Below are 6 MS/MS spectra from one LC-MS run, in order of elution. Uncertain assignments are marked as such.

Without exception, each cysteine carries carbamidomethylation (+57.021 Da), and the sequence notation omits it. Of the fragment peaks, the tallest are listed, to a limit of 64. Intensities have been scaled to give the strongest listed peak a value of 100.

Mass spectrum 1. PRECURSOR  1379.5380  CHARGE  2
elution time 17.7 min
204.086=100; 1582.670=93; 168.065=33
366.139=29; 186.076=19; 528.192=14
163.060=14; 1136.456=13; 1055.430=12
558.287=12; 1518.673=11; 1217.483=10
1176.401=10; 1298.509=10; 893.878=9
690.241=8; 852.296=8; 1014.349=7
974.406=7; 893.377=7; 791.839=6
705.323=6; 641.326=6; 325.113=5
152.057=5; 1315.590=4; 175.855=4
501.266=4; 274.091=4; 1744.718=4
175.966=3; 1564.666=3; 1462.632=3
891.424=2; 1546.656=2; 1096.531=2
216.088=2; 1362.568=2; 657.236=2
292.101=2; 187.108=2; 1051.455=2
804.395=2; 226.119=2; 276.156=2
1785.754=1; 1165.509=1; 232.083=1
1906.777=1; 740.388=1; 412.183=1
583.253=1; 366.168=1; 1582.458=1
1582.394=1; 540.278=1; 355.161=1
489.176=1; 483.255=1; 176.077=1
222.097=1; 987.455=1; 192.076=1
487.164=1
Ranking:
  DVNCSVM[Oxidation]GPQEK with an N-glycan of about 1378 Da, composition not settled, probable
Precursor neutral mass: 2757.061 Da
Fragment assignments:
204.086=100 = HexNAc oxonium; 1582.670=93 = Y1+; 168.065=33 = HexNAc-2H2O oxonium
366.139=29 = HexHexNAc oxonium; 186.076=19 = HexNAc-H2O oxonium; 528.192=14 = Hex2HexNAc oxonium
163.060=14 = ?; 1136.456=13 = Y5++; 1055.430=12 = Y4++
558.287=12 = y5+; 1518.673=11 = ?; 1217.483=10 = ?
1176.401=10 = ?; 1298.509=10 = ?; 893.878=9 = Y2++ iso1
690.241=8 = ?; 852.296=8 = ?; 1014.349=7 = ?
974.406=7 = Y3++; 893.377=7 = Y2++; 791.839=6 = Y1++
705.323=6 = y6+; 641.326=6 = y6-CH4SO+; 325.113=5 = ?
152.057=5 = ?; 1315.590=4 = ?; 175.855=4 = ?
501.266=4 = y4+; 274.091=4 = ?; 1744.718=4 = ?
175.966=3 = ?; 1564.666=3 = ?; 1462.632=3 = ?
891.424=2 = y8+; 1546.656=2 = ?; 1096.531=2 = ?
216.088=2 = ?; 1362.568=2 = ?; 657.236=2 = ?
292.101=2 = ?; 187.108=2 = a2+; 1051.455=2 = y9+
804.395=2 = y7+; 226.119=2 = PQ internal; 276.156=2 = y2+
1785.754=1 = Y2+; 1165.509=1 = y10+; 232.083=1 = ?
1906.777=1 = ?; 740.388=1 = ?; 412.183=1 = GPQE internal
583.253=1 = y10++; 366.168=1 = ?; 1582.458=1 = ?
1582.394=1 = ?; 540.278=1 = y5-H2O+; 355.161=1 = PQE internal
489.176=1 = b4+; 483.255=1 = y4-H2O+; 176.077=1 = ?
222.097=1 = ?; 987.455=1 = y9-CH4SO+; 192.076=1 = ?
487.164=1 = ?

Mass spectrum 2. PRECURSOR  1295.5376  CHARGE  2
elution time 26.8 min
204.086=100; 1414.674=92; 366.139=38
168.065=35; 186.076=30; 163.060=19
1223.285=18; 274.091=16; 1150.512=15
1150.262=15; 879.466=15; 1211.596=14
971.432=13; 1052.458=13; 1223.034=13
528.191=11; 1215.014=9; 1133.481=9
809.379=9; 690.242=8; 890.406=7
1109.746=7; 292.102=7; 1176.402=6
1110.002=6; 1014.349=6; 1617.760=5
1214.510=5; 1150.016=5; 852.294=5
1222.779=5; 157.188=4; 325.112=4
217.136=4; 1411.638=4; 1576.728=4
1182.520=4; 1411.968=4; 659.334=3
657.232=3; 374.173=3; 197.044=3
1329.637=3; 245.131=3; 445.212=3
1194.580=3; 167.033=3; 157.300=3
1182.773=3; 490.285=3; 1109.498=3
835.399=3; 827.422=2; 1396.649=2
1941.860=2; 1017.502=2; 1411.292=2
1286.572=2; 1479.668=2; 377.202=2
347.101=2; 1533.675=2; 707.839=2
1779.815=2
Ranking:
  MLEAYNLTEK with an N-glycan of about 1378 Da, composition not settled, probable
Precursor neutral mass: 2589.061 Da
Fragment assignments:
204.086=100 = HexNAc oxonium; 1414.674=92 = Y1+; 366.139=38 = HexHexNAc oxonium
168.065=35 = HexNAc-2H2O oxonium; 186.076=30 = HexNAc-H2O oxonium; 163.060=19 = ?
1223.285=18 = ?; 274.091=16 = ?; 1150.512=15 = ?
1150.262=15 = ?; 879.466=15 = ?; 1211.596=14 = Y0+
971.432=13 = Y4++; 1052.458=13 = Y5++; 1223.034=13 = ?
528.191=11 = Hex2HexNAc oxonium; 1215.014=9 = ?; 1133.481=9 = ?
809.379=9 = Y2++; 690.242=8 = ?; 890.406=7 = Y3++
1109.746=7 = ?; 292.102=7 = ?; 1176.402=6 = ?
1110.002=6 = ?; 1014.349=6 = ?; 1617.760=5 = Y2+
1214.510=5 = ?; 1150.016=5 = ?; 852.294=5 = ?
1222.779=5 = ?; 157.188=4 = ?; 325.112=4 = ?
217.136=4 = a2+; 1411.638=4 = ?; 1576.728=4 = ?
1182.520=4 = ?; 1411.968=4 = ?; 659.334=3 = ?
657.232=3 = ?; 374.173=3 = b3+; 197.044=3 = ?
1329.637=3 = ?; 245.131=3 = b2+; 445.212=3 = b4+
1194.580=3 = ?; 167.033=3 = ?; 157.300=3 = ?
1182.773=3 = ?; 490.285=3 = y4+; 1109.498=3 = ?
835.399=3 = b7+; 827.422=2 = ?; 1396.649=2 = ?
1941.860=2 = Y4+; 1017.502=2 = ?; 1411.292=2 = ?
1286.572=2 = ?; 1479.668=2 = ?; 377.202=2 = y3+
347.101=2 = ?; 1533.675=2 = ?; 707.839=2 = Y1++
1779.815=2 = Y3+

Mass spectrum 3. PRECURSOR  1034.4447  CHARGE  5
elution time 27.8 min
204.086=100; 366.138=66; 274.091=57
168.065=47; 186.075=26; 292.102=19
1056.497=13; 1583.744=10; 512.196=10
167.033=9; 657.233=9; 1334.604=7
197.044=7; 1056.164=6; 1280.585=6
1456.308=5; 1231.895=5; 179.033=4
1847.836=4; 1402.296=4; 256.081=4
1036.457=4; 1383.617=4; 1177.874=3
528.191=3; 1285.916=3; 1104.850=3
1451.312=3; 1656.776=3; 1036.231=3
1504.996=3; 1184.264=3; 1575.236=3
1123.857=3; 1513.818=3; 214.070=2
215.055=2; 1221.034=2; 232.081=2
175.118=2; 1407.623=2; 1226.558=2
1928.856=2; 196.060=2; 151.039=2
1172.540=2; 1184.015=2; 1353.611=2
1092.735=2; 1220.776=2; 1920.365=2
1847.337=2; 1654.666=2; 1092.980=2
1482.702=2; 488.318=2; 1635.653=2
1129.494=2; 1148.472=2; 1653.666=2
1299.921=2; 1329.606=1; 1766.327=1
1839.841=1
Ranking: unassigned
Precursor neutral mass: 5167.187 Da

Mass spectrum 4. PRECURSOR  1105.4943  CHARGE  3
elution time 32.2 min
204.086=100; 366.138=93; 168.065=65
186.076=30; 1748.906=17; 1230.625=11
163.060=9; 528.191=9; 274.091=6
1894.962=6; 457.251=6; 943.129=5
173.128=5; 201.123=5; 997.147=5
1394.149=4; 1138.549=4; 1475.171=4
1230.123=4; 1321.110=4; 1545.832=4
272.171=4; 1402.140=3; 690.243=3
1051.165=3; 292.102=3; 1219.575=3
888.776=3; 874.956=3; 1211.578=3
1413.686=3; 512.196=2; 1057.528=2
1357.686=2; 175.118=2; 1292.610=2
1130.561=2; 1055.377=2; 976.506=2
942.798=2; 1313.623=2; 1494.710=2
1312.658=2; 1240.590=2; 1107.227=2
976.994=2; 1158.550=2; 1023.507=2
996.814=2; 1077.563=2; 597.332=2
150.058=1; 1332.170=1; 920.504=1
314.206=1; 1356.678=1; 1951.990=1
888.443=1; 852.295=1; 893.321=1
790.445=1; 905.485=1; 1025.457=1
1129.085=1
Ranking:
  ILNQTADMLQLASK, glycosylated (about 1769 Da of glycan, composition uncertain), probable
Precursor neutral mass: 3313.461 Da
Fragment assignments:
204.086=100 = HexNAc oxonium; 366.138=93 = HexHexNAc oxonium; 168.065=65 = HexNAc-2H2O oxonium
186.076=30 = HexNAc-H2O oxonium; 1748.906=17 = Y1+; 1230.625=11 = ?
163.060=9 = ?; 528.191=9 = Hex2HexNAc oxonium; 274.091=6 = ?
1894.962=6 = Y1+Fuc+; 457.251=6 = ?; 943.129=5 = ?
173.128=5 = ?; 201.123=5 = y4-NH3++; 997.147=5 = ?
1394.149=4 = ?; 1138.549=4 = Y4++; 1475.171=4 = ?
1230.123=4 = ?; 1321.110=4 = ?; 1545.832=4 = Y0+
272.171=4 = ?; 1402.140=3 = ?; 690.243=3 = ?
1051.165=3 = ?; 292.102=3 = ?; 1219.575=3 = Y5++
888.776=3 = ?; 874.956=3 = Y1++; 1211.578=3 = ?
1413.686=3 = ?; 512.196=2 = HexHexNAcFuc oxonium; 1057.528=2 = Y3++
1357.686=2 = ?; 175.118=2 = ?; 1292.610=2 = ?
1130.561=2 = ?; 1055.377=2 = ?; 976.506=2 = y9+
942.798=2 = ?; 1313.623=2 = ?; 1494.710=2 = ?
1312.658=2 = ?; 1240.590=2 = ?; 1107.227=2 = ?
976.994=2 = ?; 1158.550=2 = ?; 1023.507=2 = ?
996.814=2 = ?; 1077.563=2 = y10+; 597.332=2 = ?
150.058=1 = ?; 1332.170=1 = ?; 920.504=1 = ?
314.206=1 = ?; 1356.678=1 = ?; 1951.990=1 = Y2+
888.443=1 = y8-NH3+; 852.295=1 = ?; 893.321=1 = ?
790.445=1 = y7+; 905.485=1 = y8+; 1025.457=1 = ?
1129.085=1 = ?

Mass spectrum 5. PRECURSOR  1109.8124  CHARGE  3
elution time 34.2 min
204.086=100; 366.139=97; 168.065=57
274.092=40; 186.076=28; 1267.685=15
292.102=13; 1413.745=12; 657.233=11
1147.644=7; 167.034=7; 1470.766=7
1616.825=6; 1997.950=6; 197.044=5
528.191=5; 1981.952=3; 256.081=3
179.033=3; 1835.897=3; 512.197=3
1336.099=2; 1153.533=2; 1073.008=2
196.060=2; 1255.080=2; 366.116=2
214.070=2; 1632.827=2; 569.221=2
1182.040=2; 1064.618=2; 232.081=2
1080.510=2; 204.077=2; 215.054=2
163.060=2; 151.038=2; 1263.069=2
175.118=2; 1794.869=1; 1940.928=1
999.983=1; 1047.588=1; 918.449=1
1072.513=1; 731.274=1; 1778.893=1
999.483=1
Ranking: unassigned
Precursor neutral mass: 3326.415 Da

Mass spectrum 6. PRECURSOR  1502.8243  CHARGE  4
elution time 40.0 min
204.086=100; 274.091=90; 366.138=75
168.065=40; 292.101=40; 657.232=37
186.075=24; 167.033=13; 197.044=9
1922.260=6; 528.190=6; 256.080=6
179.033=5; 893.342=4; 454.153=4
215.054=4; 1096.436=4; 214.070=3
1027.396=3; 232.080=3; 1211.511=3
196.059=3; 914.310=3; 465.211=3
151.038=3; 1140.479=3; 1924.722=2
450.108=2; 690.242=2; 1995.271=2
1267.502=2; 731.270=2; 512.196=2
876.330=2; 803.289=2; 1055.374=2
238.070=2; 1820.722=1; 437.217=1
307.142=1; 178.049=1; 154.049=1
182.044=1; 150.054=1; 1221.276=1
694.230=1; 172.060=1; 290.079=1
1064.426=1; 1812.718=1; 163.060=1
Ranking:
  CECPFGYILAGNECVDTDECSVGNPCGNGTCK plus an N-glycan near 2368 Da; its composition is open, probable
Precursor neutral mass: 6007.268 Da
Fragment assignments:
204.086=100 = HexNAc oxonium; 274.091=90 = NeuAc-H2O oxonium; 366.138=75 = HexHexNAc oxonium
168.065=40 = HexNAc-2H2O oxonium; 292.101=40 = NeuAc oxonium; 657.232=37 = HexHexNAcNeuAc oxonium
186.075=24 = HexNAc-H2O oxonium; 167.033=13 = ?; 197.044=9 = ?
1922.260=6 = Y1++; 528.190=6 = Hex2HexNAc oxonium; 256.080=6 = ?
179.033=5 = ?; 893.342=4 = ?; 454.153=4 = ?
215.054=4 = ?; 1096.436=4 = ?; 214.070=3 = ?
1027.396=3 = b8+; 232.080=3 = ?; 1211.511=3 = b10+
196.059=3 = ?; 914.310=3 = b7+; 465.211=3 = y4+
151.038=3 = ?; 1140.479=3 = b9+; 1924.722=2 = ?
450.108=2 = b3+; 690.242=2 = ?; 1995.271=2 = Y1+Fuc++
1267.502=2 = ?; 731.270=2 = ?; 512.196=2 = HexHexNAcFuc oxonium
876.330=2 = y8-NH3+; 803.289=2 = ?; 1055.374=2 = ?
238.070=2 = ?; 1820.722=1 = Y0++; 437.217=1 = ?
307.142=1 = y2+; 178.049=1 = ?; 154.049=1 = ?
182.044=1 = ?; 150.054=1 = ?; 1221.276=1 = ?
694.230=1 = b5+; 172.060=1 = ?; 290.079=1 = b2+
1064.426=1 = y10+; 1812.718=1 = ?; 163.060=1 = ?

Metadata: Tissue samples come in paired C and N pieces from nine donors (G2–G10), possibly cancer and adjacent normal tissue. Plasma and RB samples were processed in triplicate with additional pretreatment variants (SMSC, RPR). Proteins were cut into peptides with trypsin. MS2 fragmentation method: HCD.